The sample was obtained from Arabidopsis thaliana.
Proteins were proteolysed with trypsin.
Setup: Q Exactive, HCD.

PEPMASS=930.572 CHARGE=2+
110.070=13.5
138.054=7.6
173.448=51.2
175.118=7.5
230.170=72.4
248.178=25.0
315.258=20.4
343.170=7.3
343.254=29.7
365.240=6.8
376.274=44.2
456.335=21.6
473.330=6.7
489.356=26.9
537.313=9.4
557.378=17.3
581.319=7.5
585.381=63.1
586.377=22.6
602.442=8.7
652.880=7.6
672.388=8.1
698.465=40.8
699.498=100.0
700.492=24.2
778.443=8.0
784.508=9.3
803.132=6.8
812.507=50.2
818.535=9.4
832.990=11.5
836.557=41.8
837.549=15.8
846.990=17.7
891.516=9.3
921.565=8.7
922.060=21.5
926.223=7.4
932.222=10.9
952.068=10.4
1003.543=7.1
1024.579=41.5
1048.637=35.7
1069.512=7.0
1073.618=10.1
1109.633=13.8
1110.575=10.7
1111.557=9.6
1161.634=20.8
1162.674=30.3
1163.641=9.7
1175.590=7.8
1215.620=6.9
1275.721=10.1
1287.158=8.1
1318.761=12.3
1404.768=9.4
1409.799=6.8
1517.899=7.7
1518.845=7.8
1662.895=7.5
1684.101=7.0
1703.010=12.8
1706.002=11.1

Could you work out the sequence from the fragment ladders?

For precursor m/z 930.572 and charge 2+: neutral mass 1859.129 Da.

From the C-terminus, the y series, with water plus one proton (19.018) as its origin:
y1 376.274: +357.256 = K(+229.16)
y2 489.356: +113.082 = L/I
y3 602.442: +113.086 = L/I
y4 699.498: +97.056 = P
y5 836.557: +137.059 = H
y7 1048.637: +212.080 = possibly D + P (order not shown)
y8 1162.674: +114.037 = N
y? 1517.899: +355.225 = an open gap
The whole peptide (MH+) lies 342.24 above the last y ion, matching L/I with the terminal +229.16

Starting from a proton (1.007), the b series reads from the N-terminus:
b1 343.254: +342.247 = L/I with the terminal +229.16
b2 456.335: +113.081 = L/I
b3 585.381: +129.046 = E
b4 698.465: +113.084 = L/I
b5 812.507: +114.042 = N
b7 1024.579: +212.072 = possibly D + P (order not shown)
b8 1161.634: +137.055 = H

So far the sequence reads [+229.1629]-LLELN[212.072 Da]HPLLK[+229.1629], with masses in place of the unread parts. Any L could be I.

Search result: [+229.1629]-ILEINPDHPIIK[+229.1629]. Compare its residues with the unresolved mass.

The gap of 212.072 is PD, calculated 212.080.
Its calculated mass is 1859.129 Da, and the precursor gives 1859.129.

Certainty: secure, 99%
Fragment ions: [(110.070, "immonium H"), (230.170, "intact tag"), (315.258, "a1"), (343.254, "b1"), (376.274, "y1"), (456.335, "b2"), (489.356, "y2"), (557.378, "a3"), (581.319, "b8++"), (585.381, "b3"), (602.442, "y3"), (698.465, "b4"), (699.498, "y4"), (784.508, "a5"), (812.507, "b5"), (836.557, "y5"), (921.565, "p-H2O++"), (922.060, "p-NH3++"), (1024.579, "b7"), (1048.637, "y7"), (1161.634, "b8"), (1162.674, "y8"), (1517.899, "y11")]